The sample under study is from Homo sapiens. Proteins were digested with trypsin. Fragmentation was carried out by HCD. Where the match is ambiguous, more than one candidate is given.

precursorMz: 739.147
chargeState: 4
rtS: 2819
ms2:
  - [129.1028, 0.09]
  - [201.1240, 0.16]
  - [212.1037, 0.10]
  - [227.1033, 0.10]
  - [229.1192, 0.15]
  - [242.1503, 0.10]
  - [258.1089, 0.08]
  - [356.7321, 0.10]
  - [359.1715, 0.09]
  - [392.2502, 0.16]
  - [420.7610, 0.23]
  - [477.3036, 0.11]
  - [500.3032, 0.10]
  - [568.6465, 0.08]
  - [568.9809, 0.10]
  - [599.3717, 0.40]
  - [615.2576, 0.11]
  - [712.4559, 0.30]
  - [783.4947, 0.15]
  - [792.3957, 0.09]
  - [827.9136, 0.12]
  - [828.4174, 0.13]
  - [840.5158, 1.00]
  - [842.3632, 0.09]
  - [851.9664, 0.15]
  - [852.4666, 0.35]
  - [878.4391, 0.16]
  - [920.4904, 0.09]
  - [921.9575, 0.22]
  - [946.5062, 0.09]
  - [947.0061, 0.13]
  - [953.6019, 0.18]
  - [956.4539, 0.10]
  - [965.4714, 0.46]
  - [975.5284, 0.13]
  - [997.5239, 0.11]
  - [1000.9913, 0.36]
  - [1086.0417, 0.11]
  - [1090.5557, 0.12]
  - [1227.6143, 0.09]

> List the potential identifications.
RVLMVLAGLASSTADIQHN[Deamidated]TVHYGSALK
How sure: 98%

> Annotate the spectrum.
840.5158 b(8) | 965.4714 y(18)^2 | 599.3717 b(5) | 1000.9913 y(19)^2 | 712.4559 b(6) | 420.7610 b(8)^2 | 921.9575 y(17)^2 | 953.6019 b(9) | 878.4391 y(16)^2 | 201.1240 y(4)-17^2 | 392.2502 b(7)^2 | 783.4947 b(7) | 229.1192 DI internal | 828.4174 y(15)^2 isotope | 975.5284 y(9) | 1090.5557 y(10) | 827.9136 y(15)^2 | 477.3036 b(9)^2 | 1086.0417 y(21)^2 | 242.1503 IQ internal | 356.7321 b(6)^2 | 500.3032 b(4) | 129.1028 y(1)-18 | 792.3957 y(14)^2 | 1227.6143 y(11)

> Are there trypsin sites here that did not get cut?
Yes, 1: after R1.

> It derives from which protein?
Carbohydrate sulfotransferase 8 (CHST8, Q9H2A9), residues 207 to 234.

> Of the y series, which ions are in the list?
y9, y10, y11, y14, y15, y16, y17, y18, y19 and y21.